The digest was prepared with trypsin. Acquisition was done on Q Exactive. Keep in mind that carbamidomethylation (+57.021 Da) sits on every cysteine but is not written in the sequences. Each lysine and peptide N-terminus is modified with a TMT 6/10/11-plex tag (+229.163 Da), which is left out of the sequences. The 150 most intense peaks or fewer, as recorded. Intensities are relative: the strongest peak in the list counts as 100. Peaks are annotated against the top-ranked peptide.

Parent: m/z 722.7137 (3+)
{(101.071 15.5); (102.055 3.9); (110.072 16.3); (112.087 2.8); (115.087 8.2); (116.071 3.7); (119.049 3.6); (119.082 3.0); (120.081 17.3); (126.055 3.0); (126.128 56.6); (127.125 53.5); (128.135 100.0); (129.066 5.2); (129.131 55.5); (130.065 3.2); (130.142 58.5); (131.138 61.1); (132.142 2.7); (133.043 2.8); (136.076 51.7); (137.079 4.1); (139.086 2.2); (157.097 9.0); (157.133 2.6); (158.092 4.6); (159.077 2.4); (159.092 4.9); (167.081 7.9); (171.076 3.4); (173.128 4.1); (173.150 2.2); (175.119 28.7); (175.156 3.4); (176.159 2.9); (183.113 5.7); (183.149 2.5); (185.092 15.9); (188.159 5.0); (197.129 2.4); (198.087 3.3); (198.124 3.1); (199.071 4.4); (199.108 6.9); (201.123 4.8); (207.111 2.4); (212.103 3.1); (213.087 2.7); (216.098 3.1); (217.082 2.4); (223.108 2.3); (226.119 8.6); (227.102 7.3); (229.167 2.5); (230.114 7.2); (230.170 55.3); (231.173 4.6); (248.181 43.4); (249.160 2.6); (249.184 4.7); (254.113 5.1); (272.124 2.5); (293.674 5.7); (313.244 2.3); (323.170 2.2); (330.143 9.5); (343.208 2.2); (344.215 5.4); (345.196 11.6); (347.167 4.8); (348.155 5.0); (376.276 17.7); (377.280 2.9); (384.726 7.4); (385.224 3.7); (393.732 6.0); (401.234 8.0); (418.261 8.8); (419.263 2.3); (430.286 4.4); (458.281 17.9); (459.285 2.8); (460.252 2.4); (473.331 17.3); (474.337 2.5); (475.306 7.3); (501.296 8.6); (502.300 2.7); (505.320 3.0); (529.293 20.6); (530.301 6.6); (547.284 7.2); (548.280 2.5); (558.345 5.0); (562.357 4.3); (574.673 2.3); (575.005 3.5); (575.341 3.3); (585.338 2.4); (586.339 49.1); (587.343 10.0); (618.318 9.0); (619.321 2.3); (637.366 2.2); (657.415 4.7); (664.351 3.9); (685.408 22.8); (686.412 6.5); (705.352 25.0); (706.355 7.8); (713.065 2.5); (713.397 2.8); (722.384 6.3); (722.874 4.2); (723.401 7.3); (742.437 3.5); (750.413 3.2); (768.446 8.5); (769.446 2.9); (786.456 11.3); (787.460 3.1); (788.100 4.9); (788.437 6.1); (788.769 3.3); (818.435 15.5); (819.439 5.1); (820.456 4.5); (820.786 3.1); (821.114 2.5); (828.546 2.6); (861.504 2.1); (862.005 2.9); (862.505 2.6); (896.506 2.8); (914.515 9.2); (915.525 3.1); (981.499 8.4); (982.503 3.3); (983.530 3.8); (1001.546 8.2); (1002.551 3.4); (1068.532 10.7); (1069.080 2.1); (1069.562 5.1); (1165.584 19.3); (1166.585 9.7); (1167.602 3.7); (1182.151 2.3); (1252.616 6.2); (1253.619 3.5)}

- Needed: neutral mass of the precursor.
  That works out to 2165.119 Da: (m/z − 1.00728) × 3.

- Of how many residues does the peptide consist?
  Its length is 18 residues.

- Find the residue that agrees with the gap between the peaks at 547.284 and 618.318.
  Observed 71.034, residue mass 71.037, matched to alanine (A).

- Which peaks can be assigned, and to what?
  101.071 -> Imm-Q, 112.087 -> Imm-R-NH3, 126.128 -> reporter ion, 127.125 -> reporter ion, 128.135 -> reporter ion, 129.131 -> reporter ion, 130.142 -> reporter ion, 131.138 -> reporter ion, 132.142 -> reporter ion 13C, 158.092 -> y1-NH3, 175.119 -> y1, 230.170 -> cleaved tag, 231.173 -> cleaved tag 13C, 330.143 -> y3-NH3, 345.196 -> b1, 347.167 -> y3, 430.286 -> a2, 458.281 -> b2, 459.285 -> b2 13C, 460.252 -> y4, 547.284 -> y5, 558.345 -> a3, 586.339 -> b3, 587.343 -> b3 13C, 618.318 -> y6, 619.321 -> y6 13C, 705.352 -> y7, 706.355 -> y7 13C, 818.435 -> y8, 819.439 -> y8 13C

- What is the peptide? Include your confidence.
  * DLQM(ox)IQSLSSLSASLGDR, confident